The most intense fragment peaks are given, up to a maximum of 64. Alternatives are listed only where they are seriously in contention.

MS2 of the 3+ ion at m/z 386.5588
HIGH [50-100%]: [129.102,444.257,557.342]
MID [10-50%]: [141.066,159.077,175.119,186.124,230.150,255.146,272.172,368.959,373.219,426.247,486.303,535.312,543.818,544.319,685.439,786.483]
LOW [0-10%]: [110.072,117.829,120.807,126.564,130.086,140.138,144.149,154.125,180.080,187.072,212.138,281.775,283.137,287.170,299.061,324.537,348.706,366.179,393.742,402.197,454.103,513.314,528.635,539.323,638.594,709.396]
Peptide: ADGKTKIATPR (confidence 99%)
Modified residues: none
Calculated mass: 1156.6564 Da
Precursor error: -1.6 ppm
Intensity explained: 69%
Species: Homo sapiens
Residues the ladder does not order: G3-K4
Fragment matches:
| m/z | ion |
|---|---|
| 159.077 | a2 |
| 175.119 | y1 |
| 186.124 | GK internal |
| 187.072 | b2 |
| 212.138 | KT-18 internal |
| 230.150 | KT internal |
| 255.146 | y2-17 |
| 272.172 | y2 |
| 287.170 | GKT internal |
| 324.537 | y9(3+) |
| 348.706 | b7-18(2+) |
| 373.219 | y3 |
| 393.742 | y7(2+) |
| 402.197 | DGKT internal |
| 426.247 | y4-18 |
| 444.257 | y4 |
| 486.303 | y9(2+) |
| 543.818 | y10(2+) |
| 544.319 | y10(2+) M+1 |
| 557.342 | y5 |
| 685.439 | y6 |
| 786.483 | y7 |

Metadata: The biological source of the sample is Homo sapiens. The fragments were produced by HCD.